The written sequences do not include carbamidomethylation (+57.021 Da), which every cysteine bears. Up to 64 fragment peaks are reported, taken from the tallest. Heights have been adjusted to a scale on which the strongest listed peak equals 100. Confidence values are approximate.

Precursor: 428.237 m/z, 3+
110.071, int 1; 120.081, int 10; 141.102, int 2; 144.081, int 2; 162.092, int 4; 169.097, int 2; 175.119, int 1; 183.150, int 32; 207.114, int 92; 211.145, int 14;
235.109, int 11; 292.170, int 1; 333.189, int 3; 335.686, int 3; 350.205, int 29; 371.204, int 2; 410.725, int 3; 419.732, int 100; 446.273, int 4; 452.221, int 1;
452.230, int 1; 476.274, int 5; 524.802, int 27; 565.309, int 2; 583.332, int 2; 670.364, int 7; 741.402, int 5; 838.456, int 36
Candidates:
1. SFPLPASHLSAR (very strong)
Mods: none
Formula: C58H91N17O16
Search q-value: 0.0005
Neutral mass: 1281.689 Da
Order not fixed by the main ion series: S1-F2, S10-A11
Peak identities:
110.071, int 1 immonium H; 120.081, int 10 immonium F; 141.102, int 2 internal PA-CO; 144.081, int 2 unknown; 162.092, int 4 unknown; 169.097, int 2 internal PA; 175.119, int 1 y1+; 183.150, int 32 internal PL-CO; 207.114, int 92 a2+; 211.145, int 14 internal PL;
235.109, int 11 b2+; 292.170, int 1 y5++; 333.189, int 3 y3+; 335.686, int 3 y6++; 350.205, int 29 y10+++; 371.204, int 2 y7++; 410.725, int 3 y8-H2O++; 419.732, int 100 y8++; 446.273, int 4 y4+; 452.221, int 1 unknown;
452.230, int 1 unknown; 476.274, int 5 y9++; 524.802, int 27 y10++; 565.309, int 2 unknown; 583.332, int 2 y5+; 670.364, int 7 y6+; 741.402, int 5 y7+; 838.456, int 36 y8+

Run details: The biological source of the sample is Vitis vinifera. The proteins underwent trypsin digestion. The mass spectrometer used for acquisition was TripleTOF 6600.